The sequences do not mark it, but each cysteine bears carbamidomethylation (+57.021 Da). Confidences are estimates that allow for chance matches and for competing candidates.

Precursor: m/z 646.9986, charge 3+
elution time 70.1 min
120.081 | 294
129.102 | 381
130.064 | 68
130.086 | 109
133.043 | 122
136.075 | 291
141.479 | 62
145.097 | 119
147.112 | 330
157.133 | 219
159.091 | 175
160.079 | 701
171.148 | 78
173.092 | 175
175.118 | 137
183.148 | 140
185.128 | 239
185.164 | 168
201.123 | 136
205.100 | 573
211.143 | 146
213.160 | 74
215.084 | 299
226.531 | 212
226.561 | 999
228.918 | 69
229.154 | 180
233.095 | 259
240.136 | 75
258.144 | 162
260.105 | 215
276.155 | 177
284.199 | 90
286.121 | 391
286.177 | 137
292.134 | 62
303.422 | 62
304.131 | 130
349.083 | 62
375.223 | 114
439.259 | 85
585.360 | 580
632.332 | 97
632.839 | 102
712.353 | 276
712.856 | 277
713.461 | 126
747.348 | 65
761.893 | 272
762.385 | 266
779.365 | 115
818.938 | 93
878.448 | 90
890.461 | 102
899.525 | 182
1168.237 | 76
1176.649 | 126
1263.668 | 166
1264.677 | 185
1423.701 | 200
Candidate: MTAIVCSNYWKPIVEK (0.99)
PTMs: only the fixed ones | Bonds covered: 12 of 15 | From protein: ABC transporter substrate-binding protein (CBS1_04840, A0ABX5QRL8) | Protein positions: 159-174 | Order taken from the database: M1-T2, N8-Y9, P12-I13
Ions assigned: [(129.102, "y1-H2O"), (130.086, "y1-NH3"), (133.043, "imm. C(cam)"), (136.075, "imm. Y"), (145.097, "internal TA-CO"), (147.112, "y1"), (157.133, "internal AI-CO"), (159.091, "imm. W"), (173.092, "internal TA"), (183.148, "internal PI-CO"), (185.128, "internal AI"), (185.164, "internal IV-CO"), (205.100, "a2"), (211.143, "internal PI"), (213.160, "internal IV"), (215.084, "b2-H2O"), (233.095, "b2"), (258.144, "y2-H2O"), (260.105, "internal VC"), (276.155, "y2"), (286.121, "b3-H2O"), (286.177, "internal TAI"), (304.131, "b3"), (375.223, "y3"), (585.360, "y5"), (632.332, "y10(2+)"), (632.839, "y10(2+) 13C"), (712.353, "y11(2+)"), (712.856, "y11(2+) 13C"), (713.461, "y6"), (761.893, "y12(2+)"), (899.525, "y7"), (1176.649, "y9"), (1263.668, "y10"), (1264.677, "y10 13C"), (1423.701, "y11")]

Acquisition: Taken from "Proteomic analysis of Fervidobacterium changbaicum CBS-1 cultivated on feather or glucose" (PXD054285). The sample derives from Fervidobacterium changbaicum. Sample details: strain: CBS-1; genome: CP026721. Digestion enzyme: trypsin. Recorded on Orbitrap Exploris 480.